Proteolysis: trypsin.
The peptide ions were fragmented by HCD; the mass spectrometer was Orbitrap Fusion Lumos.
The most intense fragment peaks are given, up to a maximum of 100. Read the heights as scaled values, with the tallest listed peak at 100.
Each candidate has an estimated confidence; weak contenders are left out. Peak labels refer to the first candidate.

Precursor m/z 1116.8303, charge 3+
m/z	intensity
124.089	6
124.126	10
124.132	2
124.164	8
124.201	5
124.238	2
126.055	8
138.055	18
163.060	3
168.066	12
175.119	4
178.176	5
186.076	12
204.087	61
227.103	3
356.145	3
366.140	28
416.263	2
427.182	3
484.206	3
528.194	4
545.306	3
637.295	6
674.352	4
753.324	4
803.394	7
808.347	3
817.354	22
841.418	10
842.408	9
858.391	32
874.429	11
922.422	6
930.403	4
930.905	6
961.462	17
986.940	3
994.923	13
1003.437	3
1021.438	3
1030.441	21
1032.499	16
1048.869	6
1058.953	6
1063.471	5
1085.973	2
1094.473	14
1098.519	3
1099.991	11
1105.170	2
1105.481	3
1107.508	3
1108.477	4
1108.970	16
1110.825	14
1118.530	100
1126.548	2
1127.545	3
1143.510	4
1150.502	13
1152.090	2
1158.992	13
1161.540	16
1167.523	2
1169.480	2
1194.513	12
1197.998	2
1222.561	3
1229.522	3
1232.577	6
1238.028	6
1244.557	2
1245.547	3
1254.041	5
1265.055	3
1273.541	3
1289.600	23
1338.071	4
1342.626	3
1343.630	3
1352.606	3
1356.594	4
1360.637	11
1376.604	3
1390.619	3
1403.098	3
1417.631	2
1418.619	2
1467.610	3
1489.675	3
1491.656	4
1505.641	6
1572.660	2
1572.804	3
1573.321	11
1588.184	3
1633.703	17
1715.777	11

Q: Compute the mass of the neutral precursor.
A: 3347.469 Da, obtained as 3 × (m/z − 1.00728).

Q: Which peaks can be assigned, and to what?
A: 175.119 -> y1 +R; 416.263 -> y3 +QL; 545.306 -> y4 +E; 674.352 -> y5 +E; 803.394 -> y6 +E; 874.429 -> y7 +A; 961.462 -> y8 +S; 1032.499 -> y9 +A; 1161.540 -> y10 +E; 1232.577 -> y11 +A; 1289.600 -> y12 +G; 1360.637 -> y13 +A; 1489.675 -> y14 +E; 1715.777 -> y16 +PE; 858.391 -> y16(2+); 922.422 -> y17(2+) +Q; 986.940 -> y18(2+) +E; 1099.991 -> y20(2+) +PE; 1143.510 -> y21(2+) +S; 1356.594 -> y25(2+); 227.103 -> b2 +PE; 637.295 -> b6; 1063.471 -> b10; 1150.502 -> b11 +S; 1376.604 -> b13 +PE; 1505.641 -> b14 +E; 753.324 -> b14(2+); 1633.703 -> b15 +Q; 817.354 -> b15(2+); 930.403 -> b17(2+) +PE; 994.923 -> b18(2+) +E; 1030.441 -> b19(2+) +A; 1058.953 -> b20(2+) +G; 1094.473 -> b21(2+) +A; 1158.992 -> b22(2+) +E; 1194.513 -> b23(2+) +A; 1238.028 -> b24(2+) +S; 1273.541 -> b25(2+) +A; 1338.071 -> b26(2+) +E; 1342.626 -> y13-H2O; 808.347 -> b15-H2O(2+); 1021.438 -> b19-H2O(2+); 1110.825 -> precursor-H2O(3+); 356.145 -> internal-PEE; 427.182 -> internal-PEEA; 484.206 -> internal-PEEQ; 930.905 -> b17(2+) isotope; 1343.630 -> y13-H2O isotope

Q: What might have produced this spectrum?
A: PESVSHPEEASPEEQPEEAGAEASAEEEQLR
How sure: confident, 99%
Not ruled out: none close

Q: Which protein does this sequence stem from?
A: F-box only protein 2 (Fbxo2, Q80UW2, Mus musculus), residues 7 to 37.

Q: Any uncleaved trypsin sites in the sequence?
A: Missed sites: 0.

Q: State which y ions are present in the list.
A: y1, y3, y4, y5, y6, y7, y8, y9, y10, y11, y12, y13, y14, y16, y17, y18, y20, y21 and y25.